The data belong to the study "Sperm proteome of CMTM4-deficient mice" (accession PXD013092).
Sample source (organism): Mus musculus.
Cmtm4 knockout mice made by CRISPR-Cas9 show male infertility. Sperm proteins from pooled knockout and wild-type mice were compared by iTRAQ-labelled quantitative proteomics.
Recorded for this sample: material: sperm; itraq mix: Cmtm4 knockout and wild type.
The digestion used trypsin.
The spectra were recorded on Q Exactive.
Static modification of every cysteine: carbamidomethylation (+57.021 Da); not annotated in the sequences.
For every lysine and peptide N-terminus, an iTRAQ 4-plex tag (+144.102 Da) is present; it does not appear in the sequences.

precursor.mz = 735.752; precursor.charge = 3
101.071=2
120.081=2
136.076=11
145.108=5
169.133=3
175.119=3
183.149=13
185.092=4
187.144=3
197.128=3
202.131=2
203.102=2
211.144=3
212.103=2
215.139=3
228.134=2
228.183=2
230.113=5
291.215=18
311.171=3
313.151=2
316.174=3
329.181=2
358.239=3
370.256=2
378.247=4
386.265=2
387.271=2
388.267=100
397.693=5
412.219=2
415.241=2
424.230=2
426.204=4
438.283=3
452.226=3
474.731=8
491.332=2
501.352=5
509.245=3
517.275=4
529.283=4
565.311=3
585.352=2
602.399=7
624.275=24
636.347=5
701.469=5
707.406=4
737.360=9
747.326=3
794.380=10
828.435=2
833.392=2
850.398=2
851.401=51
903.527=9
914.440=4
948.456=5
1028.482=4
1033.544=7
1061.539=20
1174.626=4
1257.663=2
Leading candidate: GSYGDLGGPIITTQVTIPK
Assignment confidence: confident, 99%
Monoisotopic mass: 2204.2296 Da; Explained intensity: 78%; Bonds covered: 15 of 18; From protein: Heterogeneous nuclear ribonucleoprotein K (Hnrnpk, P61979); Position in protein: 378-396; Organism: Mus musculus; Residues the ladder does not order: S2-Y3, T12-Q14
Fragment annotation: 291.215 y_1; 388.267 y_2; 501.352 y_3; 602.399 y_4; 701.469 y_5; 202.131 b_1; 452.226 b_3; 509.245 b_4; 624.275 b_5; 737.360 b_6; 794.380 b_7; 851.401 b_8; 948.456 b_9; 1061.539 b_10; 1174.626 b_11; 370.256 y_2-H2O; 833.392 b_8-H2O; 1257.663 b_12-H2O; 424.230 a_3; 1033.544 a_10; 183.149 int PI-CO; 185.092 int TT-H2O; 187.144 int IT-CO; 197.128 int IT-H2O; 203.102 int TT; 211.144 int PI; 212.103 int GGP; 215.139 int IT; 228.134 int QV; 230.113 int TQ; 311.171 int TQV-H2O; 329.181 int TQV; 101.071 imm. Q; 136.076 imm. Y; 145.108 whole tag